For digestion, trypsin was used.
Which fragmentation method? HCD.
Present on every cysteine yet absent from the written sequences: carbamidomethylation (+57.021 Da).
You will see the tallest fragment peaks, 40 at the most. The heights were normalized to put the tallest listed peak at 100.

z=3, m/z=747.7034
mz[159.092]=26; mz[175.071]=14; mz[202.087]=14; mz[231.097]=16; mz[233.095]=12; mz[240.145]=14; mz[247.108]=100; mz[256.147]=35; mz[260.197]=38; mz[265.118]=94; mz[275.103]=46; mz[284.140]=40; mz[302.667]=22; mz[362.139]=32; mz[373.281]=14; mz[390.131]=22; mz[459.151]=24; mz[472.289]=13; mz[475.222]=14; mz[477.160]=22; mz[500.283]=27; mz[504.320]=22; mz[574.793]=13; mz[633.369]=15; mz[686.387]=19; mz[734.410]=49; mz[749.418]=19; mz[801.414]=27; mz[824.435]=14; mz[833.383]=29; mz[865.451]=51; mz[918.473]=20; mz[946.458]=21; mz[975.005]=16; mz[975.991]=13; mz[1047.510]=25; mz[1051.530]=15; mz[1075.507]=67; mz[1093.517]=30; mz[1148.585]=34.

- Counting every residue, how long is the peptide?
  It has 18 residues.

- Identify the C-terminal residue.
  That is lysine (K).

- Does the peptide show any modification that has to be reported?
  No, there is none to report.

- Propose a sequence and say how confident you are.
  EYDSVTRLEPWMTEMLLK (prob. 99%)

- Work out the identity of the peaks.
  - 260.197: y(2)
- 373.281: y(3)
- 504.320: y(4)
- 633.369: y(5)
- 734.410: y(6)
- 865.451: y(7)
- 1051.530: y(8)
- 1148.585: y(9)
- 574.793: y(9)²⁺
- 824.435: y(13)²⁺
- 975.005: y(16)²⁺
- 1093.517: b(9)
- 1047.510: y(17)-H2O²⁺
- 275.103: b(2)-H2O
- 390.131: b(3)-H2O
- 477.160: b(4)-H2O
- 833.383: b(7)-H2O
- 946.458: b(8)-H2O
- 1075.507: b(9)-H2O
- 265.118: a(2)
- 231.097: int TE
- 233.095: int MT
- 284.140: int PW
- 362.139: int MTE
- 475.222: int TEML
- 500.283: int TRLE
- 159.092: Imm-W

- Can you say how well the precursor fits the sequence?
  That is an error of +1.2 ppm, since the calculated m/z is 747.7025.

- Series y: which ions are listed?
  y2, y3, y4, y5, y6, y7, y8, y9, y13 and y16.

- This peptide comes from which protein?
  N ethylmaleimide sensitive factor attachment (EmuJ_000906800, A0A068YA79), residues 262 to 279.